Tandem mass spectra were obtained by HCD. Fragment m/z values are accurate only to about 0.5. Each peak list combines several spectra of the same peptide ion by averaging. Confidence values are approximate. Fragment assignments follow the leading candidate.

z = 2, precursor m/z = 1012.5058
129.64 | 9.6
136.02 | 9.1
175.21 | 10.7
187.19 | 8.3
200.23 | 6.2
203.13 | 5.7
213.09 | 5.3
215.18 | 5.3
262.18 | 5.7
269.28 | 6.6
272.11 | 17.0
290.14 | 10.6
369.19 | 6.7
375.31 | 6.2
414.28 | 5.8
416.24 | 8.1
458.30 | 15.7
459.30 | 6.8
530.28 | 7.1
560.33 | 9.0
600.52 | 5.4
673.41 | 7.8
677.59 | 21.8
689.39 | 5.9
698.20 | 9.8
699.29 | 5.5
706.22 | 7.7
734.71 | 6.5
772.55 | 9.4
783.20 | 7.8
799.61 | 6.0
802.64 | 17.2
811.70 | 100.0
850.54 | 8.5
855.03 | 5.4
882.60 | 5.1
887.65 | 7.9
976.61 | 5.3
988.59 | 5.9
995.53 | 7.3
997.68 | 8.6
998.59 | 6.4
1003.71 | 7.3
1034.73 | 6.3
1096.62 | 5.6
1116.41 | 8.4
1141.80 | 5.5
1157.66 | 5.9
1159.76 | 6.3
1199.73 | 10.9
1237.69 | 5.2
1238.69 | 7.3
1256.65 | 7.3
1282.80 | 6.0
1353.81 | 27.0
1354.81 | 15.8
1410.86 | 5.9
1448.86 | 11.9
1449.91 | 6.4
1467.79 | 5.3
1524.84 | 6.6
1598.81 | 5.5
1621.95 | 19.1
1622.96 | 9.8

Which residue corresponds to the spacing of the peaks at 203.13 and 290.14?
A residue mass of 87.03, that of serine (S), matches the observed gap of 87.01.

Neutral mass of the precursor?
2022.997 Da, obtained as 2 × (m/z − 1.00728).

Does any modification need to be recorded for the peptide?
Modifications to report: none.

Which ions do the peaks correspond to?
  175.21 y1 +R
  560.33 y5
  673.41 y6 +I
  772.55 y7 +V
  887.65 y8 +D
  988.59 y9 +T
  1199.73 y11 +PN
  600.52 y11++
  1256.65 y12 +G
  1353.81 y13 +P
  677.59 y13++
  1410.86 y14 +G
  1467.79 y15 +G
  734.71 y15++
  1524.84 y16 +G
  1621.95 y17 +P
  811.70 y17++
  203.13 b2 +SD
  290.14 b3 +S
  1238.69 y12-H2O
  802.64 y17-H2O++
  272.11 b3-H2O
  1003.71 precursor-H2O++
  1354.81 y13 isotope
  1622.96 y17 isotope

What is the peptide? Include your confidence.
1. SDSLPGGGPGPNTDVINALSR 99%

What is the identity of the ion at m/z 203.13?
It is b2 at m/z 203.13: the first 2 residues (SD), charge 1+.

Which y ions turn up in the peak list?
y1, y5, y6, y7, y8, y9, y11, y12, y13, y14, y15, y16 and y17.

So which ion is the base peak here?
You are looking at y17++ at m/z 811.70, which corresponds to the last 17 residues (PGGGPGPNTDVINALSR), charge 2+.

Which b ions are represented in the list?
b2 and b3.